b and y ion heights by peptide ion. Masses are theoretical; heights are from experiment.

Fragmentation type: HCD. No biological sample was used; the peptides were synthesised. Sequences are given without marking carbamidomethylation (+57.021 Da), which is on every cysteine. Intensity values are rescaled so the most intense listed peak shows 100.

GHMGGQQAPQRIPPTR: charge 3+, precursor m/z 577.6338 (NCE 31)
175.119 / 7 (y_1)
195.088 / 59 (b_2)
326.128 / 14 (b_3)
470.272 / 5 (y_4)
482.788 / 3 (y_8^2)
582.336 / 3 (y_10^2)
631.315 / 1 (b_12^2)
646.365 / 1 (y_11^2)
674.876 / 7 (y_12^2)
703.387 / 74 (y_13^2)
768.907 / 100 (y_14^2)

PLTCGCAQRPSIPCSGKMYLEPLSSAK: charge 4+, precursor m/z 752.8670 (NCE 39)
147.113 / 38 (y_1)
211.144 / 47 (b_2)
218.150 / 22 (y_2)
305.182 / 28 (y_3)
312.192 / 21 (b_3)
392.214 / 45 (y_4)
472.222 / 9 (b_4)
505.298 / 9 (y_5)
529.244 / 3 (b_5)
602.351 / 100 (y_6)
614.782 / 9 (b_11^2)
671.324 / 8 (b_12^2)
731.393 / 22 (y_7)
834.410 / 13 (y_15^2)
844.477 / 22 (y_8)
1007.541 / 24 (y_9)
1138.581 / 17 (y_10)
1240.608 / 11 (y_22^2)
1341.640 / 6 (b_12)

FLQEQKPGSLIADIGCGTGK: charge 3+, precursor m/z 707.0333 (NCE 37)
147.113 / 20 (y_1)
204.134 / 26 (y_2)
261.160 / 35 (b_2)
305.182 / 18 (y_3)
362.203 / 38 (y_4)
389.218 / 18 (b_3)
496.247 / 8 (y_10^2)
518.261 / 6 (b_4)
522.234 / 19 (y_5)
579.255 / 100 (y_6)
646.320 / 8 (b_5)
692.340 / 57 (y_7)
807.367 / 48 (y_8)
878.404 / 68 (y_9)
991.488 / 22 (y_10)
1015.521 / 7 (b_9)
1104.572 / 9 (y_11)
1128.605 / 11 (b_10)
1345.678 / 32 (y_14)

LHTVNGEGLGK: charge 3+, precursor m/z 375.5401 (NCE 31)
147.113 / 26 (y_1)
159.113 / 5 (y_3^2)
187.624 / 2 (y_4^2)
204.134 / 100 (y_2)
251.150 / 51 (b_2)
283.158 / 3 (b_5^2)
317.218 / 21 (y_3)
352.198 / 37 (b_3)
374.240 / 99 (y_4)
451.266 / 12 (b_4)
503.282 / 10 (y_5)
560.304 / 17 (y_6)
565.309 / 5 (b_5)
622.331 / 17 (b_6)
674.347 / 3 (y_7)